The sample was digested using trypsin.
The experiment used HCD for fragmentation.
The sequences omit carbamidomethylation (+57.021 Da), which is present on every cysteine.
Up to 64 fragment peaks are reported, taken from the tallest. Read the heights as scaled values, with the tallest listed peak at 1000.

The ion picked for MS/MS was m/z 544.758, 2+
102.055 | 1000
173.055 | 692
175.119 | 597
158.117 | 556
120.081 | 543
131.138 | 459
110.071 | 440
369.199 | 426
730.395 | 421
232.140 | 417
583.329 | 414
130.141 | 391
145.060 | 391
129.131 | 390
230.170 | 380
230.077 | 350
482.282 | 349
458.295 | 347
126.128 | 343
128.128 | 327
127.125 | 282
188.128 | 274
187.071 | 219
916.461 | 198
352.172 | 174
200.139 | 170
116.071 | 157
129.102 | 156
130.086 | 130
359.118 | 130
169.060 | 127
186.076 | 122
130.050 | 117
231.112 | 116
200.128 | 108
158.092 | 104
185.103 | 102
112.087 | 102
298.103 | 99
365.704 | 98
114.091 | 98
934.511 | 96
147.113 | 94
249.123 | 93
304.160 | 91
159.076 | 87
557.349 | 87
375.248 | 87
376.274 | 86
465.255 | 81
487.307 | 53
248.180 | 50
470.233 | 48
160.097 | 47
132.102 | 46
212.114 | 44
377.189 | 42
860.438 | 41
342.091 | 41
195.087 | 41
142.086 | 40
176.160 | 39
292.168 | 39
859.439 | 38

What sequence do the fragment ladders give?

The precursor ion (m/z 544.758, charge 2+) has a neutral mass of 1087.501 Da.

The y series is read from the C-terminus and starts from water plus a proton (19.018):
y1 175.119: +156.101 = R
y2 232.140: +57.021 = G
y3 369.199: +137.059 = H
y4 482.282: +113.083 = L/I
y5 583.329: +101.047 = T
y6 730.395: +147.066 = F
y7 859.439: +129.044 = E
y8 916.461: +57.022 = G
Interval from the last y ion to the full peptide (MH+): 172.05 = a gap that could be D + G

b series (read from the N-terminus; start 1.007, a proton):
b ion 173.055: +172.048 = a gap that could be D + G
b ion 230.077: +57.022 = G
b ion 359.118: +129.041 = E

That gives <172.048>GEFTLHGR; these steps do not settle the rest. L stands for leucine or isoleucine, which have the same mass.

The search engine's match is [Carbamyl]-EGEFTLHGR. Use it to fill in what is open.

172.048 Da is [Carbamyl]-E, whose residues add up to 172.048.
Its calculated mass is 1087.505 Da, and the precursor gives 1087.501.

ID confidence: firm
Assignments: 102.055 E immonium | 173.055 b1 | 175.119 y1 | 120.081 F immonium | 110.071 H immonium | 369.199 y3 | 730.395 y6 | 232.140 y2 | 583.329 y5 | 145.060 a1 | 230.077 b2 | 482.282 y4 | 187.071 internal-GE | 916.461 y8 | 352.172 y3-NH3 | 359.118 b3 | 169.060 internal-GE-H2O | 231.112 internal-FT-H2O | 158.092 y1-NH3 | 112.087 R-NH3 immonium | 365.704 y6^2 | 249.123 internal-FT | 159.076 internal-GE-CO | 465.255 y4-NH3 | 860.438 y7 iso1 | 195.087 internal-HG | 292.168 y5^2 | 859.439 y7